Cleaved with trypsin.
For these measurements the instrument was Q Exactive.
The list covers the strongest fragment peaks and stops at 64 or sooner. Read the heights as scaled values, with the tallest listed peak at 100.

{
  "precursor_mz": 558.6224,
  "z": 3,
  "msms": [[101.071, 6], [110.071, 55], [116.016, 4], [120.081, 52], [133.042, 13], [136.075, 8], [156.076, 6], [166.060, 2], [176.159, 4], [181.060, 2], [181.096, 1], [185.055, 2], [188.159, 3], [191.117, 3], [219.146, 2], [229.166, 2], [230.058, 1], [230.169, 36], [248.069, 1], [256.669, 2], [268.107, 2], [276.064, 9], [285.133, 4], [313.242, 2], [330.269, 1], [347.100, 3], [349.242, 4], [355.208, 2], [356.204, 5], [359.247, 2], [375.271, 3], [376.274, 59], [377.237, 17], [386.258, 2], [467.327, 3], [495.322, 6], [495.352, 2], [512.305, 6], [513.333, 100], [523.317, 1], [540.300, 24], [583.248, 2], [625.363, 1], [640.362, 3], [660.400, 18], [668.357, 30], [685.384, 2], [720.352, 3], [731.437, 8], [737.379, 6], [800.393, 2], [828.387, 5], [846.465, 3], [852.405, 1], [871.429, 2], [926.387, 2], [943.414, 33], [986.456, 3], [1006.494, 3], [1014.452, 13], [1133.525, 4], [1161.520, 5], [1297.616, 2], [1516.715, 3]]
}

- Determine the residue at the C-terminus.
  K = lysine.

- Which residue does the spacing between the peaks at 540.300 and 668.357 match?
  The two peaks differ by 128.057; this matches glutamine (Q), residue mass 128.059.

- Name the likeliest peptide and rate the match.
  1) [TMT6plex]-FYQC[Carbamidomethyl]DAFHK[TMT6plex] - 99%

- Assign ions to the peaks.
  376.274 is y1, 513.333 is y2, 660.400 is y3, 731.437 is y4, 846.465 is y5, 1006.494 is y6, 1297.616 is y8, 377.237 is b1, 540.300 is b2, 668.357 is b3, 828.387 is b4, 943.414 is b5, 1014.452 is b6, 1161.520 is b7, 359.247 is y1-NH3, 495.322 is y2-H2O, 926.387 is b5-NH3, 349.242 is a1, 512.305 is a2, 640.362 is a3, 800.393 is a4, 986.456 is a6, 1133.525 is a7, 248.069 is internal-C[Carbamidomethyl]D-CO, 276.064 is internal-C[Carbamidomethyl]D, 285.133 is internal-FH, 347.100 is internal-C[Carbamidomethyl]DA, 101.071 is imm Q, 110.071 is imm H, 120.081 is imm F, 133.042 is imm C(cam), 136.075 is imm Y, 230.169 is cleaved tag

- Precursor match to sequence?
  The m/z should be 558.6219 in theory, so the error is +1.0 ppm.

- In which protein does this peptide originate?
  Chitin-binding type-2 domain-containing protein (NEMVEDRAFT_v1g214762, A7SN03), residues 265 to 273 (other genes whose proteins hold it: 2).

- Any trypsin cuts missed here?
  Zero missed sites.